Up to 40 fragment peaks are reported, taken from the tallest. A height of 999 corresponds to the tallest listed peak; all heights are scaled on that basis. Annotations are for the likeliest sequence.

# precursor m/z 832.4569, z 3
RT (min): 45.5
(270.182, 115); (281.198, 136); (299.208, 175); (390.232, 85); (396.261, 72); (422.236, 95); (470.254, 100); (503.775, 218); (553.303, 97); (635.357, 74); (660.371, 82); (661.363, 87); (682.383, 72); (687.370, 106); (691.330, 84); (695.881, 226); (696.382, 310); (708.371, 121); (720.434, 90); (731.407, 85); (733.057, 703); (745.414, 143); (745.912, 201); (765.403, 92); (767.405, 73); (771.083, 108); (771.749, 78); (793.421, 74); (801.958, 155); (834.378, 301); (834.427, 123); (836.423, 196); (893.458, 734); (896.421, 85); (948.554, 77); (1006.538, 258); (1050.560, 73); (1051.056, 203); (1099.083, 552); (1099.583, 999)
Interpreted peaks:
- y3, 390.23
- y6, 765.40
- y7, 836.42
- y8, 893.46
- y9, 1006.54
- y9(2+), 503.78
- y10(2+), 553.30
- y19(2+), 1050.56
- y20(2+), 1099.08
- y20(3+), 733.06
- b3, 299.21
- b4, 396.26
- b7, 720.43
- b9, 948.55
- b12(2+), 660.37
- b13(2+), 695.88
- b14(2+), 745.41
- b15(2+), 801.96
- b3-H2O, 281.20
- b13-NH3(2+), 687.37
- int(VLG), 270.18
- b13(2+) isotope, 696.38
- b14(2+) isotope, 745.91
- y20(2+) isotope, 1099.58
Ranked matches:
1) GKLPPQVIDLEEAVLGAMMIDKK, 50%
2) GKLPPQVLDLEEAVLGAMMIDKK, 50%
Measured neutral mass: 2494.349 Da

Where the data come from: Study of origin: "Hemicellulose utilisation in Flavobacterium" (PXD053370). organism=Flavobacterium sp. F52. Conditions of this sample: strain: DSM2064 (UW101); material: whole cells; medium: minimal A medium with xyloglucan. Proteins were cut into peptides with trypsin. Data were collected on Orbitrap Fusion.